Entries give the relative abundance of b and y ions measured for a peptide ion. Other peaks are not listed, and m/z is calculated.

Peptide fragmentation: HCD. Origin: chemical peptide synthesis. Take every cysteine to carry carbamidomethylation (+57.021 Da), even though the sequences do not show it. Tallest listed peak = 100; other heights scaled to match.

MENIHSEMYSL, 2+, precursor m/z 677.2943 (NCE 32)
(110.0706 14) "imm. H"
(132.1019 57) "y1+"
(219.1339 100) "y2+"
(261.0904 12) "b2+"
(375.1333 19) "b3+"
(382.1973 4) "y3+"
(421.1791 10) "b7++"
(488.2173 7) "b4+"
(625.2762 31) "b5+"
(712.3083 27) "b6+"
(841.3509 80) "b7+"
(972.3914 81) "b8+"
(1093.4983 4) "y9+"
(1135.4547 25) "b9+"
(1222.4867 6) "b10+"

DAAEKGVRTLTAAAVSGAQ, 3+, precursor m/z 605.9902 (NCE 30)
(147.0764 100) "y1+"
(187.0713 7) "b2+"
(218.1135 18) "y2+"
(258.1085 10) "b3+"
(275.1350 7) "y3+"
(362.1670 10) "y4+"
(387.1510 6) "b4+"
(515.2460 1) "b5+"
(571.8118 3) "b11++"
(607.3304 9) "b12++"
(642.8489 34) "b13++"
(678.3675 73) "b14++"
(727.9017 19) "b15++"
(771.4177 8) "b16++"
(799.9285 13) "b17++"
(827.4370 2) "b8+"
(835.4470 4) "b18++"
(1041.5687 1) "b10+"
(1213.6536 1) "b12+"
(1284.6907 3) "b13+"
(1355.7278 5) "b14+"

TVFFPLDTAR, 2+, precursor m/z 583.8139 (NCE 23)
(201.1234 45) "b2+"
(336.6874 25) "y6++"
(347.2037 1) "y3+"
(348.1918 36) "b3+"
(410.2216 8) "y7++"
(462.2307 2) "y4+"
(483.7558 18) "y8++"
(495.2602 13) "b4+"
(575.3148 4) "y5+"
(672.3675 100) "y6+"
(819.4359 33) "y7+"
(820.4240 9) "b7+"
(966.5043 88) "y8+"

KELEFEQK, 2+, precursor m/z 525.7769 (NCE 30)
(147.1128 74) "y1+"
(258.1448 48) "b2+"
(275.1714 35) "y2+"
(371.2289 15) "b3+"
(404.2140 19) "y3+"
(500.2715 15) "b4+"
(551.2824 37) "y4+"
(647.3399 15) "b5+"
(680.3250 28) "y5+"
(776.3825 35) "b6+"
(793.4091 100) "y6+"
(904.4411 31) "b7+"
(922.4517 98) "y7+"

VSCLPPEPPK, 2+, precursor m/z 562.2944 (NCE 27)
(147.1128 2) "y1+"
(187.1077 7) "b2+"
(244.1656 1) "y2+"
(332.6869 5) "y6++"
(341.2183 26) "y3+"
(347.1384 16) "b3+"
(460.2224 6) "b4+"
(469.2442 6) "y8++"
(512.7603 4) "y9++"
(567.3137 5) "y5+"
(664.3665 100) "y6+"
(777.4505 15) "y7+"
(783.3705 4) "b7+"
(937.4811 12) "y8+"
(1024.5132 7) "y9+"

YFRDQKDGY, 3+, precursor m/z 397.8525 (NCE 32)
(182.0812 48) "y1+"
(239.1026 25) "y2+"
(354.1296 6) "y3+"
(419.7140 2) "b6++"
(441.2092 21) "y7++"
(477.2274 2) "b7++"
(482.2245 10) "y4+"
(505.7382 17) "b8++"
(514.7434 100) "y8++"
(582.2671 10) "b4+"
(610.2831 2) "y5+"
(710.3256 5) "b5+"
(725.3101 4) "y6+"

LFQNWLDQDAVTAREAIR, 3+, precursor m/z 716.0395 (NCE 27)
(175.1190 3) "y1+"
(261.1598 21) "b2+"
(359.2401 2) "y3+"
(389.2183 16) "b3+"
(408.7379 4) "y7++"
(493.7907 13) "y9++"
(503.2613 8) "b4+"
(551.3042 5) "y10++"
(615.3335 25) "y11++"
(672.8469 63) "y12++"
(689.3406 9) "b5+"
(729.3890 100) "y13++"
(802.4246 2) "b6+"
(822.4286 56) "y14++"
(879.4501 94) "y15++"
(943.4794 62) "y16++"
(986.5742 2) "y9+"
(1017.0136 9) "y17++"